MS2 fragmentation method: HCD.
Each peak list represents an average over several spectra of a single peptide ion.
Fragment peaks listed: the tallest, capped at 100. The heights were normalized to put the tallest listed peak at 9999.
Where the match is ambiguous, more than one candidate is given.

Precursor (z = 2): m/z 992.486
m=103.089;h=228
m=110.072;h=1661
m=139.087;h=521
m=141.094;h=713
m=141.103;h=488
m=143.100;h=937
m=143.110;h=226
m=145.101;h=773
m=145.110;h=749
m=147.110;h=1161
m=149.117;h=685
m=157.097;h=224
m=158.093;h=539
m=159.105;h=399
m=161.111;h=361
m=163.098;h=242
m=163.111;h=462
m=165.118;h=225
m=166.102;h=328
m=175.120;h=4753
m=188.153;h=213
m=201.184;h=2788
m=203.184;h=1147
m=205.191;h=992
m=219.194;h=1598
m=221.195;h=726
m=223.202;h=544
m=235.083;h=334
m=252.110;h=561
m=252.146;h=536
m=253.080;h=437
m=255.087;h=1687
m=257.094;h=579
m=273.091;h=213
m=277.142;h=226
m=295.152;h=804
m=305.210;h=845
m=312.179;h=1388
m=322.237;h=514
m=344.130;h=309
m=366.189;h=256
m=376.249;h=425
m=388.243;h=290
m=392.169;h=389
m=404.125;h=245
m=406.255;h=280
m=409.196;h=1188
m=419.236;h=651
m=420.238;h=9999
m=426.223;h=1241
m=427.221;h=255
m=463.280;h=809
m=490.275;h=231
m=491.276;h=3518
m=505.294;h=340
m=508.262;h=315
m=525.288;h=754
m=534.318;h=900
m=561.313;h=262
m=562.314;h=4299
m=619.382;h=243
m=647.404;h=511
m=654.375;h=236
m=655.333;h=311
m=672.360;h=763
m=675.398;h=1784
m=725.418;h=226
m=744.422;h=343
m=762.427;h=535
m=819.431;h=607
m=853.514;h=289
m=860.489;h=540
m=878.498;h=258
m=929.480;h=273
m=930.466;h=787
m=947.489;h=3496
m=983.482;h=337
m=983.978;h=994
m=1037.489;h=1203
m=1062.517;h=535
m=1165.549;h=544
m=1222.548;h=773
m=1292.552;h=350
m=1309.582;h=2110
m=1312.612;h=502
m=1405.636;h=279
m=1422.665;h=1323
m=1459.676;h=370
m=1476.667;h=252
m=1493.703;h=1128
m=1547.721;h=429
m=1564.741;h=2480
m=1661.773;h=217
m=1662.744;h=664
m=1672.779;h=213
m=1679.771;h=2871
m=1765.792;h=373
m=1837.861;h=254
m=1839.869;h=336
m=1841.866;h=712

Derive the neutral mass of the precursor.
1982.957 Da. Working: subtract the proton mass 1.00728 from the m/z, then multiply by 2.

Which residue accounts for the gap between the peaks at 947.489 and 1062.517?
Between the peaks lies a gap of 115.028, matching aspartate (D), for which the residue mass is 115.027.

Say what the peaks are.
420.238  b1
175.120  y1
562.314  b3
491.276  b2
947.489  y7
1564.741  y13
1309.582  y10
675.398  b4
110.072  immonium H
312.179  y2
1422.665  y11
426.223  y3
1037.489  b7
409.196  y3-NH3
1493.703  y12
983.978  parent-NH3^2
534.318  a3
305.210  intact tag
463.280  a2
295.152  y2-NH3
930.466  y7-NH3
1222.548  y9
672.360  y5
525.288  y4
819.431  y6
252.110  internal NH
1165.549  b8
158.093  y1-NH3
762.427  b5
1062.517  y8
647.404  a4
1312.612  b9
1547.721  y13-NH3
1459.676  b10
1292.552  y10-NH3
744.422  b5-H2O
983.482  parent-H2O^2
508.262  y4-NH3
655.333  y5-NH3
1405.636  y11-NH3
427.221  y3 iso1
1476.667  y12-NH3
404.125  internal C(cam)DQ
1672.779  b12

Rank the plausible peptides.
(itraq8)-DAALSC(cam)DQFFVNHR [99%]

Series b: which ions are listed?
b1, b2, b3, b4, b5, b7, b8, b9, b10 and b12.

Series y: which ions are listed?
y1, y2, y3, y4, y5, y6, y7, y8, y9, y10, y11, y12 and y13.

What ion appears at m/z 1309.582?
mz=1309.582; ion=y10; description=the last 10 residues (SCDQFFVNHR), charge 1+

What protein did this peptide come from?
Small ribosomal subunit protein uS2 (rpsB, P0A7V0), residues 82 to 95.